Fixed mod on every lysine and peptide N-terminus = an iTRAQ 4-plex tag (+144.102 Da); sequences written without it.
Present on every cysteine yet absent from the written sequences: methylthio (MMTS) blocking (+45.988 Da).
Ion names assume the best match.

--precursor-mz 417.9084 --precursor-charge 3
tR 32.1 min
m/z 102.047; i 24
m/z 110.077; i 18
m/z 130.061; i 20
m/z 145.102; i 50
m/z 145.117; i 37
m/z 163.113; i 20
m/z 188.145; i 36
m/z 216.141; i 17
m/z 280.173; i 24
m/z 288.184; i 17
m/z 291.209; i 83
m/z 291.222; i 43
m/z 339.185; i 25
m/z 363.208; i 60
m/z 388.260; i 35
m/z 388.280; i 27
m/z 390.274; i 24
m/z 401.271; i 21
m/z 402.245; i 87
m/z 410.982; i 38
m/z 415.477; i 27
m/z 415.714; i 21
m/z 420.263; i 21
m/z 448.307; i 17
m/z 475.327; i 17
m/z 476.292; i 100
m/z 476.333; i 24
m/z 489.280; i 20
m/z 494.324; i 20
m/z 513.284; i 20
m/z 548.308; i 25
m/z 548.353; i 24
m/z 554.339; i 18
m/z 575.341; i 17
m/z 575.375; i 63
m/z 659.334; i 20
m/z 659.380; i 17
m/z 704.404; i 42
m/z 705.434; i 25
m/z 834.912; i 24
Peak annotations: {"216.141": "b1", "291.209": "y1", "339.185": "y4++", "363.208": "b2", "402.245": "y2-NH3", "448.307": "a3", "476.292": "b3", "548.308": "y3", "575.375": "b4", "659.334": "y4-H2O", "704.404": "b5"}
Candidate sequences:
1) AFLVEEQK	95%
Modifications: only the fixed ones
Molecular formula: C52[13C]6H94N12[15N]2O16
Theoretical neutral mass: 1250.7114 Da
Share of listed intensity explained: 43%
Bond coverage: 6 of 7
Residues whose order the peaks leave open: E6-Q7

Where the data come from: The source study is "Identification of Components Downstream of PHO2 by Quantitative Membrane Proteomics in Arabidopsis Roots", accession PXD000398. The origin of the sample is Arabidopsis thaliana. Root membrane proteins were digested with trypsin, labelled with iTRAQ 4-plex and fractionated by SCX. LC-MS/MS ran on a Waters Q-TOF Premier (replicate 1) or an AB SCIEX TripleTOF 5600 (replicates 2 and 3). Sample conditions: material: root; fraction: SCX fraction 48. The digest was prepared with trypsin. Data were collected on TripleTOF 5600.